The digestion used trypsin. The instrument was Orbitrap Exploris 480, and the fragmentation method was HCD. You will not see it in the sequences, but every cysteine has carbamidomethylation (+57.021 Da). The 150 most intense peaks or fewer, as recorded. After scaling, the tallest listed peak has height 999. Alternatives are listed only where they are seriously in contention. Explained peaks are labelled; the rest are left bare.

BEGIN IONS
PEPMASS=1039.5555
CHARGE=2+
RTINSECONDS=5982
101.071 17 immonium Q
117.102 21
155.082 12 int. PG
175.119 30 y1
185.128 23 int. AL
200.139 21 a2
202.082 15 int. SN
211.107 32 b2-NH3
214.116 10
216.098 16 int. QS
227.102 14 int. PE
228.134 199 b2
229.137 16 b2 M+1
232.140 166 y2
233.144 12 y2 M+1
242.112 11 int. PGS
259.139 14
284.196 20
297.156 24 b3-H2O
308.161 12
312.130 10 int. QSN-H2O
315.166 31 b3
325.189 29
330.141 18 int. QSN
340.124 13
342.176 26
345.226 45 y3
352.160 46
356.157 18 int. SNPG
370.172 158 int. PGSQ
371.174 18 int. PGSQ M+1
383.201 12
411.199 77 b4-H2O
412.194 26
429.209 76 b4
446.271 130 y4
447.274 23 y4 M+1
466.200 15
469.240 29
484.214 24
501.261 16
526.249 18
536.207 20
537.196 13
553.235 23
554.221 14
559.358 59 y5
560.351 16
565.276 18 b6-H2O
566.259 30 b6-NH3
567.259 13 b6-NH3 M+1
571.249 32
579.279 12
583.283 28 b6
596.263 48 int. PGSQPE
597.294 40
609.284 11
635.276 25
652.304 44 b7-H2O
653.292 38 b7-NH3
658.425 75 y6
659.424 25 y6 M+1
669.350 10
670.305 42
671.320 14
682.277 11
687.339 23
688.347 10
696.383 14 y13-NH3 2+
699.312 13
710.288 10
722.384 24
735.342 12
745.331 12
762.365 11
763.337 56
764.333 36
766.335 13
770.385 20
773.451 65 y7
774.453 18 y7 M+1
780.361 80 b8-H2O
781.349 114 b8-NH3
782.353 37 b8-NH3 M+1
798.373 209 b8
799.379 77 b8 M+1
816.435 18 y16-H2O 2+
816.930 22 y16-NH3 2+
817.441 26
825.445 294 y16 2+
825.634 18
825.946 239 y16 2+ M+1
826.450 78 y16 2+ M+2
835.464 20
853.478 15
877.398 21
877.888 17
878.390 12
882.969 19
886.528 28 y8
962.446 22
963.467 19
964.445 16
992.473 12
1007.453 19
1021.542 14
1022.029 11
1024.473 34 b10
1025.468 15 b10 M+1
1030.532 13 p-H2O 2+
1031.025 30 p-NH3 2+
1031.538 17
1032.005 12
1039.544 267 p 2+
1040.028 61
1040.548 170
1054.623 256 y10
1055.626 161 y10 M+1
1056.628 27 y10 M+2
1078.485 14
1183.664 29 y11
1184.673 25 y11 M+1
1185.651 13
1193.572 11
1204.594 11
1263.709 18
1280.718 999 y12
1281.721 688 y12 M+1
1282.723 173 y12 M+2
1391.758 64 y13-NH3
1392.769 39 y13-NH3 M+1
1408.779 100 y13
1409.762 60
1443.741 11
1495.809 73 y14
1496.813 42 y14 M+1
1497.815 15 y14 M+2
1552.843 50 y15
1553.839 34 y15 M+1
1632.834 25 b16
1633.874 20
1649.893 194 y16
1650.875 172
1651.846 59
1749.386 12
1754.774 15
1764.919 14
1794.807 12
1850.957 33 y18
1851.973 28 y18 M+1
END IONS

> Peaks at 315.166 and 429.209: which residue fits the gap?
gap=114.043; residue=asparagine (N); residue mass=114.043

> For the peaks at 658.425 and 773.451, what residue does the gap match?
The separation is 115.026, consistent with aspartate (D) at residue mass 115.027.

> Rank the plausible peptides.
VQSNPGSQPEPALDVITIGR (confidence 90%)

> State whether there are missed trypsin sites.
None present.